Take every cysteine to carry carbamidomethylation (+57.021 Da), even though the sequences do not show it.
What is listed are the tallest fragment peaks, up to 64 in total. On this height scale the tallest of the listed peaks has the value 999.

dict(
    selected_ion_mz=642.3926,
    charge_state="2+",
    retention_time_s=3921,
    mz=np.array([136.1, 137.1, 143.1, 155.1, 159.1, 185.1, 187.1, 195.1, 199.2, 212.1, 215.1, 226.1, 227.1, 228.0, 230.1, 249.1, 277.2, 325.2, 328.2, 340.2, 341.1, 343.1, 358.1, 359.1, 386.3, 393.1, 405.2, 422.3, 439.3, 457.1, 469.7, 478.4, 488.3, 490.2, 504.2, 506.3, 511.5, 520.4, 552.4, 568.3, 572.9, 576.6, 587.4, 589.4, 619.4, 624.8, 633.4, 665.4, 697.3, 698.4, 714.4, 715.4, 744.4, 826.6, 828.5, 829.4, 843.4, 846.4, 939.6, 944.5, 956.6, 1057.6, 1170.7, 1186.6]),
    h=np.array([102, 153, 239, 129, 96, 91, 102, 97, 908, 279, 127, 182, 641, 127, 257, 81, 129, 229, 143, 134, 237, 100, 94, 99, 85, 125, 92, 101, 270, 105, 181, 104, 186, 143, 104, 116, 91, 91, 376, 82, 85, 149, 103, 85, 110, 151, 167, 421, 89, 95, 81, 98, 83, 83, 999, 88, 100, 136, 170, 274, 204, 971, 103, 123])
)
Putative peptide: LLTQYILNLGK[Label:13C(6)15N(2)]
P(correct): 99%
PTMs: a heavy SILAC label on K11
Molecular formula: C54[13C]6H102N12[15N]2O16
Monoisotopic mass: 1282.7740 Da
Bonds covered: 9 of 10
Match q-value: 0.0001
Source protein: AP-3 complex subunit beta-1 (AP3B1, O00203)
Position in protein: 553-563
Ions assigned:
ion	m/z
y7	828.5
y9	1057.6
a2	199.2
b2	227.1
y6	665.4
y5	552.4
y2	212.1
y4 or b4-17	439.3
y3	325.2
y8	956.6
precursor-18(2+)	633.4
y1-18	137.1
b3	328.2
y1	155.1
b5	619.4
y10	1170.7
imm. Y	136.1
y4-17	422.3
b6-17	715.4
y7+i	829.4
b6-18	714.4

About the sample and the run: Origin (species): Homo sapiens. The sample: strain: HEK293 Flp-In T-REx; material: whole cell lysate; medium: SILAC DMEM high glucose with 10% dialyzed FBS; time: 72 h after siRNA transfection; silac mix: TRABD siRNA versus non-targeting siRNA. Protein digestion was performed with trypsin. Measured on Orbitrap Ascend (HCD). Fragment m/z values are accurate only to about 0.5.